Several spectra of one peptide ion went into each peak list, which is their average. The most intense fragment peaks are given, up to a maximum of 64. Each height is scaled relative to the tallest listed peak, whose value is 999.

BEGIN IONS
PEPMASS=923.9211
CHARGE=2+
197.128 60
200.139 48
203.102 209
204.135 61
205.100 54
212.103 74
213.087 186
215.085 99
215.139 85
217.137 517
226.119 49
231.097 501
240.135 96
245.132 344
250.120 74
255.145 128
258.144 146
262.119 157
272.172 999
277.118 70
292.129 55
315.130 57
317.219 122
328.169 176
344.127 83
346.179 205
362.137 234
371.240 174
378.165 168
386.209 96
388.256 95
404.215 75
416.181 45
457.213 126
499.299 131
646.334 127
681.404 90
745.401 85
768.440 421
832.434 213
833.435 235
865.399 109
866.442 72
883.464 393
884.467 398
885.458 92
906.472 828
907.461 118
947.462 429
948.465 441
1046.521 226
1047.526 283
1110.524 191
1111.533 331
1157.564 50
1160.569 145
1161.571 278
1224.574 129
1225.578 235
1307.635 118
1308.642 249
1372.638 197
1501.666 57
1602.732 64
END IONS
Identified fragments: {"272.17": "y2 +PR", "371.24": "y3 +V", "499.30": "y4 +Q", "646.33": "y5 +M[Oxidation]", "745.40": "y6 +V", "832.43": "y7 +S", "947.46": "y8 +N[Deamidated]", "1110.52": "y9 +Y", "1501.67": "y12 +EFN[Deamidated]", "245.13": "b2 +LM", "346.18": "b3 +T", "255.15": "y2-NH3", "681.40": "y6-CH4SO", "768.44": "y7-CH4SO", "883.46": "y8-CH4SO", "1046.52": "y9-CH4SO", "328.17": "b3-H2O", "457.21": "b4-H2O", "217.14": "a2", "344.13": "internal MTE-H2O", "362.14": "internal MTE", "378.17": "internal TEF", "884.47": "y8-CH4SO M+1", "885.46": "y8-CH4SO M+2", "948.47": "y8 M+1", "1047.53": "y9-CH4SO M+1"}
Rank 1: LMTEFN[Deamidated]YN[Deamidated]SVM[Oxidation]QVPR, 99%
Modifications: deamidation on N6, deamidation on N8 and oxidation on M11
Elemental formula: C80H123N19O27S2
Explained intensity: 54%
Bonds covered: 10 of 14
Protein match: Large ribosomal subunit protein uL5 (rplE, P62399)
Species: Escherichia coli
Order not fixed by the main ion series: L1-M2, E4-N6, P14-R15

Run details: Source species: Escherichia coli. MS/MS fragmentation: HCD.